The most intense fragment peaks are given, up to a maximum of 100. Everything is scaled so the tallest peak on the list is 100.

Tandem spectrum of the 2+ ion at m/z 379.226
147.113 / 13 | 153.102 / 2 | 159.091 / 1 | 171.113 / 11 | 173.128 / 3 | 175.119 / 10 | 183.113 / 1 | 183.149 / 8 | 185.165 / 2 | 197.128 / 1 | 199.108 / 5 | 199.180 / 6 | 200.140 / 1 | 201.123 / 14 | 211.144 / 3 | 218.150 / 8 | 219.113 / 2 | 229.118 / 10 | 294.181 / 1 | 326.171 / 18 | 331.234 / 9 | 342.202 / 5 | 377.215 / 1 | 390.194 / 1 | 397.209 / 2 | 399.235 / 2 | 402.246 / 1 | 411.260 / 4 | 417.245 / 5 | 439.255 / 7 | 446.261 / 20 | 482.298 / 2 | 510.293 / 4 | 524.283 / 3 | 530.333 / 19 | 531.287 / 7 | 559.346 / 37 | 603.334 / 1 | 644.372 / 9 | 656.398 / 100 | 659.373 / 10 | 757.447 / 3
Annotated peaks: 147.113 -> y1, 218.150 -> y2, 331.234 -> y3, 446.261 -> y4, 559.346 -> y5, 656.398 -> y6, 199.108 -> b2, 200.140 -> y2-H2O, 201.123 -> y2-NH3, 294.181 -> b3-H2O, 171.113 -> a2, 757.447 -> prec, 183.149 -> internal PL-CO, 211.144 -> internal PL, 229.118 -> internal LD, 326.171 -> internal PLD, 342.202 -> internal LDL, 439.255 -> internal PLDL, 510.293 -> internal PLDLA
First choice: TPLDLAK - 0.90; else TPLDIAK - 0.10
PTMs: none
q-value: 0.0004
Stretches of unproven order: none

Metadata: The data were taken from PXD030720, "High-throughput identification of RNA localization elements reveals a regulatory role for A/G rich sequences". Sample from Mus musculus. Sample conditions: material: RNA pull-down eluate from differentiated neuronal cell lysate; extract: desthiobiotinylated RNA affinity purification. The protease here was trypsin. Which instrument? Q Exactive HF. The peak lists were processed by MaxQuant, which moves fragments of known charge to their 1+ m/z.